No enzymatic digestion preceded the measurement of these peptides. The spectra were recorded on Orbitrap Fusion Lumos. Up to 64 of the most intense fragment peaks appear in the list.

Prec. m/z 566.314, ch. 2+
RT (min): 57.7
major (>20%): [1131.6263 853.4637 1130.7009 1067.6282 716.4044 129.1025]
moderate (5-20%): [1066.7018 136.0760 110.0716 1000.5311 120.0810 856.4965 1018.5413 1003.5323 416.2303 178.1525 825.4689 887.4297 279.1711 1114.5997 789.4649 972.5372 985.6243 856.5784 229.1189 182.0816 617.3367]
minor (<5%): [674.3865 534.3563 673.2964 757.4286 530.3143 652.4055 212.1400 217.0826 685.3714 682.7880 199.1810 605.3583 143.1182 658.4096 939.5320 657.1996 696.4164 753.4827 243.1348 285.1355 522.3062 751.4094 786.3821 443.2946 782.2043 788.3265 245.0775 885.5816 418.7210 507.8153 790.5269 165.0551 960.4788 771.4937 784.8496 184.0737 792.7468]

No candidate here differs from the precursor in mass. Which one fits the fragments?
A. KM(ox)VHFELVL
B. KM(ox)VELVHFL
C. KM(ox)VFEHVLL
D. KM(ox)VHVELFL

It is B, KM(ox)VELVHFL.

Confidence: 0.99
Peak annotations: y2 279.1711 | y3 416.2303 | y6 757.4286 | y7 856.4965 | y8 1003.5323 | b5 617.3367 | b6 716.4044 | b7 853.4637 | b8 1000.5311 | y8-CH4SO 939.5320 | b2-CH4SO 212.1400 | b6-CH4SO 652.4055 | b7-CH4SO 789.4649 | b7-NH3++ 418.7210 | a7 825.4689 | a8 972.5372 | parent 1131.6263 | Imm-H 110.0716 | Imm-F 120.0810